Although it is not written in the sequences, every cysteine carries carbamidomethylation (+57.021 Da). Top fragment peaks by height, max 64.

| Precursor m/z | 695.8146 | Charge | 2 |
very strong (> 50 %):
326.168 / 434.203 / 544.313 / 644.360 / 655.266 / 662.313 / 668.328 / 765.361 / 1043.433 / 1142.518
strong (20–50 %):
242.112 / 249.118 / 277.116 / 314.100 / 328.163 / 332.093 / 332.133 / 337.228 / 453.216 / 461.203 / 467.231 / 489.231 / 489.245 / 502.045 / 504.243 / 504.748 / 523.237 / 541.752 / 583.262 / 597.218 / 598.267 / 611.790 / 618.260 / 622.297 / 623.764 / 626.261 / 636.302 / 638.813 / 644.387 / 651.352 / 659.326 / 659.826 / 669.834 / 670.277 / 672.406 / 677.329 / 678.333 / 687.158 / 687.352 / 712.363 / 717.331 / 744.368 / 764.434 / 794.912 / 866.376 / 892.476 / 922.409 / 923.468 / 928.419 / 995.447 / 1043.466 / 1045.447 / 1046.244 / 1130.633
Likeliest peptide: TFVDYEFEQGR (confidence 90%)
PTMs: none
Elemental formula: C63H87N15O21
Monoisotopic mass: 1389.6201 Da
Precursor error: -3.9 ppm
Bond coverage: 6 of 10
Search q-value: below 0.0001
Marked peaks: 489.245 = y4, 636.302 = y5, 765.361 = y6, 928.419 = y7, 1043.433 = y8, 1142.518 = y9

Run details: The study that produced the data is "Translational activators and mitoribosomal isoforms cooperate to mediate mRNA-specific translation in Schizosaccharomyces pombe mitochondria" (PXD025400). The biological material was derived from Schizosaccharomyces pombe 927. The study identifies translational activators (Cbp7, Cbp8) and partners controlling Cytb and Cox1 synthesis in fission yeast mitochondria. cMyc-tagged Cbp7, Mrh5 and Ppr4 were immunoprecipitated from mitochondrial extracts, with an untagged wild type as control, and co-purifying proteins were identified by LC-MS/MS. Experimental condition: material: mitochondria; extract: anti-cMyc immunoprecipitate. Cleaved with trypsin. What were the spectra measured on? timsTOF Pro.